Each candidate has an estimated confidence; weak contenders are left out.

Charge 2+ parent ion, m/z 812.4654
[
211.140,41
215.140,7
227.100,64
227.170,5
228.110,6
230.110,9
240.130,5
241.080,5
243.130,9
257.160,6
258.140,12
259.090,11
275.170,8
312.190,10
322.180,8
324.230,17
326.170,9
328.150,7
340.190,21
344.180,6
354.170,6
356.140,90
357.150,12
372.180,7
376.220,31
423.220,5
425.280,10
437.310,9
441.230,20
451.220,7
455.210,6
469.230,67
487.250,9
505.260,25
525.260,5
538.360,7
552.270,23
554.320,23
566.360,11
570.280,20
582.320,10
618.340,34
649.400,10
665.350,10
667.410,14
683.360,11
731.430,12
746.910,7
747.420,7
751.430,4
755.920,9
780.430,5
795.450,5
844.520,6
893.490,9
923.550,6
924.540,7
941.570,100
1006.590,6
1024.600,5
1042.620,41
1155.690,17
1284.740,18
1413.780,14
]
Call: LPEELTPLILETQK [near certain, 99%]
Mods: none; Chemical formula: C74H126N16O24; Theoretical neutral mass: 1622.9131 Da; Error: +1.9 ppm; Matched intensity: 66%; Bond coverage: 12 of 13; Source protein: Electron transfer flavoprotein subunit alpha, mitochondrial (Etfa, P13803); Residues: 88-101; Organism: Rattus norvegicus; Termini: one end was not made by the enzyme; Order taken from the database: Q13-K14
Peak labels:
275.170  y2
376.220  y3
505.260  y4
618.340  y5
731.430  y6
844.520  y7
941.570  y8
1042.620  y9
1155.690  y10
1284.740  y11
1413.780  y12
755.920  y13++
211.140  b2
340.190  b3
469.230  b4
582.320  b5
683.360  b6
893.490  b8
1006.590  b9
257.160  y2-H2O
258.140  y2-NH3
487.250  y4-H2O
923.550  y8-H2O
924.540  y8-NH3
1024.600  y9-H2O
746.910  y13-H2O++
747.420  y13-NH3++
322.180  b3-H2O
451.220  b4-H2O
665.350  b6-H2O
312.190  a3
554.320  a5
215.140  LT internal
241.080  EE-H2O internal
259.090  EE internal
324.230  PLI internal
326.170  ELT-H2O internal
344.180  ELT internal
437.310  PLIL internal
570.280  PEELT internal

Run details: Biological source: Rattus norvegicus. The study compares the hepatotoxicity of 3-n-butylphthalide and its major metabolites in primary human and rat hepatocytes, and maps covalent protein adducts formed by the reactive metabolite 3-OH-NBP. It also tests whether glutathione or N-acetylcysteine reduces these adducts. The single deposited run appears to be a control sample from rat hepatocytes. Enzyme: trypsin. Recorded on Q Exactive HF-X.